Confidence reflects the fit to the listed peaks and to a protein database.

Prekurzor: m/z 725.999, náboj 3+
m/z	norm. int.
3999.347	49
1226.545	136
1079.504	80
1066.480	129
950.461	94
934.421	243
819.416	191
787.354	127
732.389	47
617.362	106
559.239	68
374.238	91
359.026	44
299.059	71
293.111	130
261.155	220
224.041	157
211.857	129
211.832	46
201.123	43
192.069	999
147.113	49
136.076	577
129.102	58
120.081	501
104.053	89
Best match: TREGN(+0.98)DLFYEMSDSGVINK
Conf.: 0.95
Other possibilities: none in contention
Mods: deamidation on N5; Chemical formula: C92H142N24O35S; Theoretical neutral mass: 2174.9790 Da; Explained intensity: 63%; Bond coverage: 11 of 18; Precursor neutral mass: 2174.975 Da
Marked peaks: Imm-M at 104.053 | Imm-F at 120.081 | y1-H2O at 129.102 | Imm-Y at 136.076 | y1 at 147.113 | y2 at 261.155 | int(YE) at 293.111 | y3 at 374.238 | b5 at 559.239 | y6 at 617.362 | y7 at 732.389 | b7 at 787.354 | y8 at 819.416 | b8 at 934.421 | y9 at 950.461 | y10 at 1079.504 | b10 at 1226.545

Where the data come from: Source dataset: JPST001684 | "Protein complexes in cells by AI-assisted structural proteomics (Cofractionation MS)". The origin of the sample is Bacillus subtilis subsp. subtilis str. 168. The sample: strain: 168. Protein digestion was performed with trypsin. The mass spectrometer used for acquisition was Q Exactive.